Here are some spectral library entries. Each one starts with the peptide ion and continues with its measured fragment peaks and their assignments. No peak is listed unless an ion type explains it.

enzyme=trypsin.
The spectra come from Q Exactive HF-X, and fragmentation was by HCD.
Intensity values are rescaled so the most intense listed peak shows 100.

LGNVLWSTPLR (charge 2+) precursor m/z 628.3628
m/z:143.120, h:69, annotation:a2
m/z:171.115, h:44, annotation:b2
m/z:175.121, h:19, annotation:y1
m/z:285.159, h:100, annotation:b3
m/z:356.233, h:22, annotation:a4
m/z:384.229, h:31, annotation:b4
m/z:759.409, h:45, annotation:y6
m/z:872.493, h:67, annotation:y7
m/z:971.569, h:11, annotation:y8
m/z:1085.608, h:15, annotation:y9
Confidence: probable